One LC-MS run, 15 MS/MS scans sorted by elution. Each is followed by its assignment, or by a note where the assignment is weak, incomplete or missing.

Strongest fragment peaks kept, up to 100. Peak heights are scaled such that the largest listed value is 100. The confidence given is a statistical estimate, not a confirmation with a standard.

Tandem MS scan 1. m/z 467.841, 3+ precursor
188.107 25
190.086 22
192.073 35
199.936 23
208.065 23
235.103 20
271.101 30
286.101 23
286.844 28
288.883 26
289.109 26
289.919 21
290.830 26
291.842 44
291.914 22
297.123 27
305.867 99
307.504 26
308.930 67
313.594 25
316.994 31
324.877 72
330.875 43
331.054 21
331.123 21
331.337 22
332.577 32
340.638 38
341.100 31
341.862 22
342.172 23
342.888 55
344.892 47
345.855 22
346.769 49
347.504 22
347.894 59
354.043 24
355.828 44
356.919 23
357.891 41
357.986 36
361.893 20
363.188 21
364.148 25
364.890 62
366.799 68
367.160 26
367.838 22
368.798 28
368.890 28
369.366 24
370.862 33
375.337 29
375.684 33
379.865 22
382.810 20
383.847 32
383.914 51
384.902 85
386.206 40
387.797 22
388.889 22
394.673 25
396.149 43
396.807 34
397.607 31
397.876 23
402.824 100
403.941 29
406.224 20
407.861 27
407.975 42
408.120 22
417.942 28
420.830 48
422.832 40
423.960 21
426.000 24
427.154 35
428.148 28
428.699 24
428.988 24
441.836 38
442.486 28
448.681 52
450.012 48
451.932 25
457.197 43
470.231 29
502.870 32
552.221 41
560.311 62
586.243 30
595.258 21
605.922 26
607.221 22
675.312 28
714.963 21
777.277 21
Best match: no peptide assigned

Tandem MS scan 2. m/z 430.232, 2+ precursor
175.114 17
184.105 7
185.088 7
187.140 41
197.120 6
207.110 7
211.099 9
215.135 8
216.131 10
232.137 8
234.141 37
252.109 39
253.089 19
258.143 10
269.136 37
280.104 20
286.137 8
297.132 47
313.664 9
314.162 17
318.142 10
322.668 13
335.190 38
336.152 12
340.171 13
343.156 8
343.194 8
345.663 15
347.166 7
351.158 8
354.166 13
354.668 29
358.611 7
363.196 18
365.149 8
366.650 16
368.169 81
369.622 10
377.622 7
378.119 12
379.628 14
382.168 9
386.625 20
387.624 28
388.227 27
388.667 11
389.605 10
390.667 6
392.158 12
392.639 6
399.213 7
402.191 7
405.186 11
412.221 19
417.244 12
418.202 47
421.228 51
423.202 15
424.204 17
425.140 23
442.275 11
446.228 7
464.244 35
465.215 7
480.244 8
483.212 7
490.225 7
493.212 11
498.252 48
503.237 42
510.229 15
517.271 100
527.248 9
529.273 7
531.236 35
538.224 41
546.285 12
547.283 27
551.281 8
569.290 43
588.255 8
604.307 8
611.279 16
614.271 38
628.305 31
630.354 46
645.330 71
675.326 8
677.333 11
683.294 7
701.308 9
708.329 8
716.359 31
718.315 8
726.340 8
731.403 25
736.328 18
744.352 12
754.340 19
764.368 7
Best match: TIQVGEGR [0.40]; alternatively none of these [0.60]
Ion assignments:
mz,ion
175.114,y1
187.140,a2
215.135,b2
232.137,y2
314.162,y6-H2O++
343.194,b3
418.202,y4
421.228,parent-H2O++
517.271,y5
628.305,y6-NH3
645.330,y6

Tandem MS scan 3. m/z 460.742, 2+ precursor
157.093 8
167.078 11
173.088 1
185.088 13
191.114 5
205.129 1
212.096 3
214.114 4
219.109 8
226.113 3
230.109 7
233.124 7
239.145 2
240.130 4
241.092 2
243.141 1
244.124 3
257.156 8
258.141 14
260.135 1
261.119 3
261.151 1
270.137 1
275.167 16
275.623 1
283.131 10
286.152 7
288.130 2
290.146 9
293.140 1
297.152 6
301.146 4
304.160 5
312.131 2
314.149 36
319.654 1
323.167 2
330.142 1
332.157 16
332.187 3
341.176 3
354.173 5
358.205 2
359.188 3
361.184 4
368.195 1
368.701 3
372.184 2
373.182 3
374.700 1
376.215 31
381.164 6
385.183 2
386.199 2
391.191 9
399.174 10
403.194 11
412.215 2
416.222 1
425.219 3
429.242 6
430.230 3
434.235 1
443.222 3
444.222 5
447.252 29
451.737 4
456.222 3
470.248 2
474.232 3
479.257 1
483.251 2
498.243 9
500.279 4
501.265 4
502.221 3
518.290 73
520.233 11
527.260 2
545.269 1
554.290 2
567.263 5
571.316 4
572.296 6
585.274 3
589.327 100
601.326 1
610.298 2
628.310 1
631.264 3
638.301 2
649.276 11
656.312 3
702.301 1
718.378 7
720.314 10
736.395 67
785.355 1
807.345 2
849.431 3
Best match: no confident match

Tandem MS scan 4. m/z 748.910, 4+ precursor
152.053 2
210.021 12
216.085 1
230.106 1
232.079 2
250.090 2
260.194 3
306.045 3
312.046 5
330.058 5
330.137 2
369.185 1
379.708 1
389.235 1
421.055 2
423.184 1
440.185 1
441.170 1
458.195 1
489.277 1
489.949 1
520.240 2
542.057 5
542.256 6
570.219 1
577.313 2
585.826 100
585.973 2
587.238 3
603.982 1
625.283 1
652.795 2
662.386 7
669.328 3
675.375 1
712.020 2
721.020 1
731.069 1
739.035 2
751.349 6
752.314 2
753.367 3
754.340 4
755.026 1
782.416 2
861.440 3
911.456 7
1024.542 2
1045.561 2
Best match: unassigned

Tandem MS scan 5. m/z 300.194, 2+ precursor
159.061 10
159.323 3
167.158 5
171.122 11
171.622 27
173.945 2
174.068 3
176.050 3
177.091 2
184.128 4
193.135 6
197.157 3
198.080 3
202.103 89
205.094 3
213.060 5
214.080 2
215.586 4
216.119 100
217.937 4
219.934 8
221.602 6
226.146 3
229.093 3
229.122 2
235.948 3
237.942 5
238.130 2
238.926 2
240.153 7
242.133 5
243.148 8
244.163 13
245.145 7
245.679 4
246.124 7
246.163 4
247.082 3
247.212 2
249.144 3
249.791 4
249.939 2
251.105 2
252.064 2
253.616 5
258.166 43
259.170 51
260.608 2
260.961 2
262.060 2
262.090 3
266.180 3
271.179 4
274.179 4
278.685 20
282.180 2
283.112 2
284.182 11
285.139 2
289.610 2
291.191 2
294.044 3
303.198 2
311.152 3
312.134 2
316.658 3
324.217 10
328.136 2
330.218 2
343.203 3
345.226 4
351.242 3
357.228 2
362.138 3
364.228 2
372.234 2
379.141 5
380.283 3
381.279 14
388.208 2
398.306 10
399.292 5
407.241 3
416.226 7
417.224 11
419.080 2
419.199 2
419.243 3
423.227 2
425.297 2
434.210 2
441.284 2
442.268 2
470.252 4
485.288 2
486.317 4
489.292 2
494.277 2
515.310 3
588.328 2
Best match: not identified

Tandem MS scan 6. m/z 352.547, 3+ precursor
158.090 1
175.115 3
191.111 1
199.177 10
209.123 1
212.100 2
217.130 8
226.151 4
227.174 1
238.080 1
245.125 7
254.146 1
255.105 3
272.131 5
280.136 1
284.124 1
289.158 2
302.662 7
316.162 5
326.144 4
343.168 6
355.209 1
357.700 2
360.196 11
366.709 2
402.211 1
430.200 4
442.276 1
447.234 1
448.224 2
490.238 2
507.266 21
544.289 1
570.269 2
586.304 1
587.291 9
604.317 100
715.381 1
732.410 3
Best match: LIPKPFANR [0.98]
Intensity explained: 87%; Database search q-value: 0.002; Order not fixed by the main ion series: none
Ion assignments:
mz,ion
158.090,y1-NH3
175.115,y1
199.177,a2
217.130,internal-PF-CO
226.151,internal-PK
227.174,b2
245.125,internal-PF
272.131,y2-NH3
289.158,y2
302.662,y5++
316.162,internal-PFA
343.168,y3-NH3
360.196,y3
366.709,y6++
490.238,y4-NH3
507.266,y4
587.291,y5-NH3
604.317,y5
715.381,y6-NH3
732.410,y6

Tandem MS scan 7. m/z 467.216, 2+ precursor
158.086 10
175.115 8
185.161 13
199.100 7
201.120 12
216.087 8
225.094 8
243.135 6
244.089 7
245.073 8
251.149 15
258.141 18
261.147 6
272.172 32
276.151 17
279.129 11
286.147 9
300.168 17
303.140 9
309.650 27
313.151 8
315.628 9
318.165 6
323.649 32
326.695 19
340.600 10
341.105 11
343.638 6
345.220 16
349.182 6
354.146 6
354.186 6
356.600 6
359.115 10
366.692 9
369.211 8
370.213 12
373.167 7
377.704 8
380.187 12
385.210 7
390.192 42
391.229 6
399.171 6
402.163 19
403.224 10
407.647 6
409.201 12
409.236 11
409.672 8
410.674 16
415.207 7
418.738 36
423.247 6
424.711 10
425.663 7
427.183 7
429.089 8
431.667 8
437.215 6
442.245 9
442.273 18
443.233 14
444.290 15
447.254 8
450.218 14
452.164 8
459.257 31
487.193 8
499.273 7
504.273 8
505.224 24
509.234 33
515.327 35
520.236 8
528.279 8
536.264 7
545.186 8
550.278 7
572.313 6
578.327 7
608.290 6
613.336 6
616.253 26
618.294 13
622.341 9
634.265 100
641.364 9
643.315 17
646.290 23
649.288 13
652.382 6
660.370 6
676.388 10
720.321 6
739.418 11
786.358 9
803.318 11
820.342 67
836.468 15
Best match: LWEDNEK [0.85]; alternatively none of these [0.15]
Intensity explained: 31%; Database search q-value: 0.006; Order not fixed by the main ion series: E6-K7
Ion assignments:
mz,ion
258.141,y2-H2O
272.172,a2
276.151,y2
300.168,b2
341.105,internal-EDN-H2O
359.115,internal-EDN
373.167,y3-NH3
390.192,y3
402.163,y6-NH3++
410.674,y6++
505.224,y4
616.253,y5-H2O
634.265,y5
803.318,y6-NH3
820.342,y6

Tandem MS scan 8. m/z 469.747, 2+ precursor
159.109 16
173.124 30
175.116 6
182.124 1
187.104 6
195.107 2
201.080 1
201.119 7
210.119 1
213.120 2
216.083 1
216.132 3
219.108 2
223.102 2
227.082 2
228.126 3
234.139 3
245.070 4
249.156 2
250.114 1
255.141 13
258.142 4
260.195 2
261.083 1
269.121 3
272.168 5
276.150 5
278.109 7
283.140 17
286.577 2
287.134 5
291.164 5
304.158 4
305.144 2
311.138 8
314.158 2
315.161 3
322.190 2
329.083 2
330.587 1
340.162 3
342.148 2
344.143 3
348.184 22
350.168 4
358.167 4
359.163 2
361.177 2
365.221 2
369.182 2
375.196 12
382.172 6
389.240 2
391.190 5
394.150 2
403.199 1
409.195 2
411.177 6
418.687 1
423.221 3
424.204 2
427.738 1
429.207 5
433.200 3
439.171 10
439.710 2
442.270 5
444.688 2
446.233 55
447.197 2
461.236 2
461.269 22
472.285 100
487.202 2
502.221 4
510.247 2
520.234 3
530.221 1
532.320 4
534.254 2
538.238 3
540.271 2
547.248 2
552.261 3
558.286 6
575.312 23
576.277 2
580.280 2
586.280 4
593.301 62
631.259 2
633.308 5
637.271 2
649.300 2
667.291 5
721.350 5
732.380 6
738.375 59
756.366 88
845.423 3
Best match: SLYNLGGSK [0.90]
Intensity explained: 24%; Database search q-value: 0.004; Order not fixed by the main ion series: S1-L2, S8-K9
Ion assignments:
mz,ion
173.124,a2
201.119,b2
216.132,y2-H2O
234.139,y2
291.164,y3
348.184,y4
361.177,y7-NH3++
461.236,parent-NH3++
461.269,y5
558.286,y6-NH3
575.312,y6
721.350,y7-NH3
738.375,y7

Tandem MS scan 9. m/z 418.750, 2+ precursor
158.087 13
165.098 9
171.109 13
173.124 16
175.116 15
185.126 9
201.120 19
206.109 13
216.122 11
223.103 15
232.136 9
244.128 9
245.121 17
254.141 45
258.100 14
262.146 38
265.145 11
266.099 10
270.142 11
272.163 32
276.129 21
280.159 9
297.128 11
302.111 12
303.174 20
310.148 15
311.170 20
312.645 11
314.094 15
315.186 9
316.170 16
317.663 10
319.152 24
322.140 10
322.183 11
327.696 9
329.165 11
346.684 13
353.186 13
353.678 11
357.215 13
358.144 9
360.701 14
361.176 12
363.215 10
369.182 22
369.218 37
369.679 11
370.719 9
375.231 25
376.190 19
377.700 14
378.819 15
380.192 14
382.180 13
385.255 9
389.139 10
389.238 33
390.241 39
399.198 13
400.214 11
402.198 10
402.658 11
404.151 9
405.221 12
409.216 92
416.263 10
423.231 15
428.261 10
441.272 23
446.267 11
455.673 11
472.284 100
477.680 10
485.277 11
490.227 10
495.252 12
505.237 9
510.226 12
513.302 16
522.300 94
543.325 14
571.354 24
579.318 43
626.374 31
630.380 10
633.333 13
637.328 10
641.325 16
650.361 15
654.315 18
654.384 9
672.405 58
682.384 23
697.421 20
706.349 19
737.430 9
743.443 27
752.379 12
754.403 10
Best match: not identified

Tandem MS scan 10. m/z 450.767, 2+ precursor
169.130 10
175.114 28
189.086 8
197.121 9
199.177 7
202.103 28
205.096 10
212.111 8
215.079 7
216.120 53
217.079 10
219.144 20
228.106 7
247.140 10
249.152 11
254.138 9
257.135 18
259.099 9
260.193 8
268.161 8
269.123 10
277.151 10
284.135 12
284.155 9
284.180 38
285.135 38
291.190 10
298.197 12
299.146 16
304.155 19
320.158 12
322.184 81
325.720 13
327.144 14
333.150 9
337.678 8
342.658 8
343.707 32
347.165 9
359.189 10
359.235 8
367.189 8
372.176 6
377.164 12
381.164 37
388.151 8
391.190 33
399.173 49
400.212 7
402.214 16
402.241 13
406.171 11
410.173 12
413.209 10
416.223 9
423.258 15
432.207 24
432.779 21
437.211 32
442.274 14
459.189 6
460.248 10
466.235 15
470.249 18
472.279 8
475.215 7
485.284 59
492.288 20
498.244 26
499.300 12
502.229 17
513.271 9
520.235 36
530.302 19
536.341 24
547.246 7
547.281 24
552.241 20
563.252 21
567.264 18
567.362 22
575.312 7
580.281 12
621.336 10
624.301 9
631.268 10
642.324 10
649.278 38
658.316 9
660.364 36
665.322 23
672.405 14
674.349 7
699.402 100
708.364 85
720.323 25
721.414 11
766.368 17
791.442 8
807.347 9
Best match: unknown

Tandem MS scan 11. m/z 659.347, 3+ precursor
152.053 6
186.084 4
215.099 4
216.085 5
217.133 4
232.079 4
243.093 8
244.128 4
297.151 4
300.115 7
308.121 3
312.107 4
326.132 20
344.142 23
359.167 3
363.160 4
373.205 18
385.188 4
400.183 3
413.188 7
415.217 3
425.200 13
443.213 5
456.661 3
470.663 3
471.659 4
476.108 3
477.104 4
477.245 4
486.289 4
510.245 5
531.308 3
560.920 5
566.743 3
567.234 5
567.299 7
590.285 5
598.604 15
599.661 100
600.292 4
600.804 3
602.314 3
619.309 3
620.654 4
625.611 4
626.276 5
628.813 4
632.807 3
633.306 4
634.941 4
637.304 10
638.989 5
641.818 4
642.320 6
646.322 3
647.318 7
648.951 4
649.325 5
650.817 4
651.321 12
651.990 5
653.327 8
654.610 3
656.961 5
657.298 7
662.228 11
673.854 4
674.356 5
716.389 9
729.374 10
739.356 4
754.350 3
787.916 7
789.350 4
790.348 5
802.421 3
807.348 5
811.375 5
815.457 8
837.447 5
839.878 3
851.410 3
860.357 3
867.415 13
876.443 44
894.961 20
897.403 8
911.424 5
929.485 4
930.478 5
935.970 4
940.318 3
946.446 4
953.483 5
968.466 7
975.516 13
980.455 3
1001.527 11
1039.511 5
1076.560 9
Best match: no peptide assigned

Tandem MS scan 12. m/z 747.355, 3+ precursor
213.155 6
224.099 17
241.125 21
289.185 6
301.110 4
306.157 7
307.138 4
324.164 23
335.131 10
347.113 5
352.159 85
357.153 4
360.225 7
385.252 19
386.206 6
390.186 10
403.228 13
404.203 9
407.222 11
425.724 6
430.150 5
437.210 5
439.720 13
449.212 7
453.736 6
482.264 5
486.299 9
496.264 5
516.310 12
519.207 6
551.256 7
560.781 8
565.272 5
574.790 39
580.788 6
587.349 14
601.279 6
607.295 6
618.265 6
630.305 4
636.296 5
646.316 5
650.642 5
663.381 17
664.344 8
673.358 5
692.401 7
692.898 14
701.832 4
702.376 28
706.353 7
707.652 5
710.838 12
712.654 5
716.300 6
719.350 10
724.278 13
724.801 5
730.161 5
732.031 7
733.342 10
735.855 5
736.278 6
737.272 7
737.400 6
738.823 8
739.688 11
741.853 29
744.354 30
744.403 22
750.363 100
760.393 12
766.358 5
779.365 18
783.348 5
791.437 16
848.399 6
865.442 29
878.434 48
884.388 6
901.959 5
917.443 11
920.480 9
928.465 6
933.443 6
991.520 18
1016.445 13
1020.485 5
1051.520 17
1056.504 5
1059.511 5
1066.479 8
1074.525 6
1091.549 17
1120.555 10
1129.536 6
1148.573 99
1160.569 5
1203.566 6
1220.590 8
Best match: unidentified

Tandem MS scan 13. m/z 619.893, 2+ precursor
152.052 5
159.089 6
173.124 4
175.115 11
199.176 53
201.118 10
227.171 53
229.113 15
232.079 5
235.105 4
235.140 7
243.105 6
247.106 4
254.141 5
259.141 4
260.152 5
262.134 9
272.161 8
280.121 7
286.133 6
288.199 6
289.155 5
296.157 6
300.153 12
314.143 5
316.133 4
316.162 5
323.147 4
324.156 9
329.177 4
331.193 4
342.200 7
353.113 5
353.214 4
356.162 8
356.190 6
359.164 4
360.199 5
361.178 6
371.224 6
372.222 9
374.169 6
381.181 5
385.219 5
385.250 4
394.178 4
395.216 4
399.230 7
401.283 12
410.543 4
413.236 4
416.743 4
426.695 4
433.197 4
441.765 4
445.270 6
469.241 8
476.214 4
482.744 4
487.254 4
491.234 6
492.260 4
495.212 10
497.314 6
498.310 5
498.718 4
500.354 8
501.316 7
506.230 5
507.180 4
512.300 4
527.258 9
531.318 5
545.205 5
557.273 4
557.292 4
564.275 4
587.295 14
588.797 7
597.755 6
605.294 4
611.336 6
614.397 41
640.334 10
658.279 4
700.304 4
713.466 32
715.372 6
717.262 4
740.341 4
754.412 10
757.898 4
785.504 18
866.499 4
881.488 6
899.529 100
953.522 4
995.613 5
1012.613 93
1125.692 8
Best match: LLLDAVNVILR [0.99]
Intensity explained: 35%; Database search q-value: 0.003; Order not fixed by the main ion series: D4-A5, L10-R11
Ion assignments:
mz,ion
288.199,y2
300.153,internal-LDA
342.200,internal-LLD
401.283,y3
413.236,internal-LLDA
500.354,y4
614.397,y5
713.466,y6
899.529,y8
1012.613,y9
1125.692,y10

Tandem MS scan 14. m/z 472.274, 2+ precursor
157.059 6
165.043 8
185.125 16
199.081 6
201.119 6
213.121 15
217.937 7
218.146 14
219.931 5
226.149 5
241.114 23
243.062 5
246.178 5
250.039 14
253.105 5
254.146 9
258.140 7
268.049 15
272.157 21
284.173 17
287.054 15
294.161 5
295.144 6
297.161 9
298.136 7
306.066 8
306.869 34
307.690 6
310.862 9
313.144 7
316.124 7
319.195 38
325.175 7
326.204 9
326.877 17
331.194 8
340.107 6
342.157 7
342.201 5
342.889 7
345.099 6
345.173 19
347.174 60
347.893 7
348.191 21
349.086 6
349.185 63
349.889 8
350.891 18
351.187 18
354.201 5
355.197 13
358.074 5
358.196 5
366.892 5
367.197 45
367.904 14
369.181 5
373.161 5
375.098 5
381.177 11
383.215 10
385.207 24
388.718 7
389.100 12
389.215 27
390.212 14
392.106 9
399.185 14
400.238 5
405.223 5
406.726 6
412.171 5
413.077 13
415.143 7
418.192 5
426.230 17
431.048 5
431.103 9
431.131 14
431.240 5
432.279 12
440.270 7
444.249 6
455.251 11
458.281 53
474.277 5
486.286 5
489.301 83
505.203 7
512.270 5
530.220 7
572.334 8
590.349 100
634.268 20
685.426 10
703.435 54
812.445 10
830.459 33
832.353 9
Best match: unidentified

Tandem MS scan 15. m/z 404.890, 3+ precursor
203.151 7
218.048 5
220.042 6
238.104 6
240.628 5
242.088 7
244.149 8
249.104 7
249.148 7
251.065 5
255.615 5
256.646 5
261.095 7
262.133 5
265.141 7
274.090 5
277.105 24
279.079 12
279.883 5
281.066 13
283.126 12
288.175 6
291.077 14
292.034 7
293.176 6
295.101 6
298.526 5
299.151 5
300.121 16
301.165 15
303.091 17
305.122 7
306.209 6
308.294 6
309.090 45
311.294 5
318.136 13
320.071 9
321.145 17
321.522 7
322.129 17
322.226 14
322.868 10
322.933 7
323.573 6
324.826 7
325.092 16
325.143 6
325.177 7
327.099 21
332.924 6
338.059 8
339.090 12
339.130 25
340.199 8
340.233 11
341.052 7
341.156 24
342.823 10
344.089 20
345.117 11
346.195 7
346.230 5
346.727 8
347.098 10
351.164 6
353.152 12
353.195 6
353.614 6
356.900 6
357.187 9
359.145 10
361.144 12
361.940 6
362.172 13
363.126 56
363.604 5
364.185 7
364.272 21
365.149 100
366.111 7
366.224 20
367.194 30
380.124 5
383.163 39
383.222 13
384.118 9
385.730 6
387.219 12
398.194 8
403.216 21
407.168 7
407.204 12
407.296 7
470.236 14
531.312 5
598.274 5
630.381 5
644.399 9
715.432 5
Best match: unknown

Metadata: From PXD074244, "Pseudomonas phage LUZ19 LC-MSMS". The sample analysed here came from Pseudomonas phage LUZ19. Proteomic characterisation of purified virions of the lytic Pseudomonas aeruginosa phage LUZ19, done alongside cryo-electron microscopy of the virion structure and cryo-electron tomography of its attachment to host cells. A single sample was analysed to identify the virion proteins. Enzyme: trypsin. These spectra were measured on impact II.